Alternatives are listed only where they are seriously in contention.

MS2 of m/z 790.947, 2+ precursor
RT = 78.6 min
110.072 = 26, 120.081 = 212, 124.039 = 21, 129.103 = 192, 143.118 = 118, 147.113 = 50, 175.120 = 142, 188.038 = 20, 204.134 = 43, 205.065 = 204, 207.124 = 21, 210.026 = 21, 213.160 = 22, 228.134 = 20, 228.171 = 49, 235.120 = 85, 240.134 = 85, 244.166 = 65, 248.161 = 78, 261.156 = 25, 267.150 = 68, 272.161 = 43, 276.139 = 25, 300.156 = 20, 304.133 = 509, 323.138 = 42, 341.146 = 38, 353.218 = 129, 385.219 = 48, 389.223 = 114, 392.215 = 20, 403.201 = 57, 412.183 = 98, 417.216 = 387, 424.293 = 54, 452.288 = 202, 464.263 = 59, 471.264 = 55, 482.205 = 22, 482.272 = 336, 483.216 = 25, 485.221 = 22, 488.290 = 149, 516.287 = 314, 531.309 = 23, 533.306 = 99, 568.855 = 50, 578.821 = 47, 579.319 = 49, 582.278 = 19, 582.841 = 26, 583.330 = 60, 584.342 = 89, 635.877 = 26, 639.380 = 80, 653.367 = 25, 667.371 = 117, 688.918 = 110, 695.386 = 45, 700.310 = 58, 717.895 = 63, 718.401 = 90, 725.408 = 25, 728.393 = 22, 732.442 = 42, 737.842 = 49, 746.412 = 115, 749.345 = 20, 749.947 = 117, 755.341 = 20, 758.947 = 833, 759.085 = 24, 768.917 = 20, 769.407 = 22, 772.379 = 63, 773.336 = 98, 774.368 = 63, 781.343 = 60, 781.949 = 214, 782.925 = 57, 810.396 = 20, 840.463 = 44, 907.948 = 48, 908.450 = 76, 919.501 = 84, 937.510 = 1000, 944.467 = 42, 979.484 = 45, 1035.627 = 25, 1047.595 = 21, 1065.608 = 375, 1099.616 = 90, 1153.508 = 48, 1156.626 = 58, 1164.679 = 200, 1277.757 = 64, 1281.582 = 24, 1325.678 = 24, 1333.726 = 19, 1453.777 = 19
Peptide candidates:
  GM[+15.9949]VLVKPGSITPHTK: 99%
Modifications: oxidation on M2; Formula: C70H121N19O20S; Explained intensity: 69%; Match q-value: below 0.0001; Order not fixed by the main ion series: G1-M2, G8-T11
What each peak is: imm H at 110.072 | y1-H2O at 129.103 | y1 at 147.113 | b2 at 205.065 | internal PH-CO at 207.124 | internal VL at 213.160 | internal VK at 228.171 | internal PH at 235.120 | b3-CH4SO at 240.134 | y2 at 248.161 | a3 at 276.139 | b3 at 304.133 | b4-CH4SO at 353.218 | y3 at 385.219 | a4 at 389.223 | b4 at 417.216 | b5-CH4SO at 452.288 | y4-H2O at 464.263 | y4 at 482.272 | a5 at 488.290 | b5 at 516.287 | y10^2 at 533.306 | y11^2 at 582.841 | y12^2 at 639.380 | b13^2 at 667.371 | y13^2 at 688.918 | b14^2 at 717.895 | b14^2 13C at 718.401 | p-CH4SO^2 at 758.947 | p-H2O^2 at 781.949 | y8 at 840.463 | y9-H2O at 919.501 | y9 at 937.510 | b11-CH4SO at 1035.627 | y10-H2O at 1047.595 | y10 at 1065.608 | b11 at 1099.616 | y11 at 1164.679 | y12 at 1277.757 | b13 at 1333.726

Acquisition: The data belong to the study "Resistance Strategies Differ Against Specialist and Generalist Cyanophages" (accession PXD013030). The sample: organism: Synechococcus; treatment: cyanophage infection. Digestion enzyme: trypsin. Instrument: Q Exactive (fragmentation by HCD).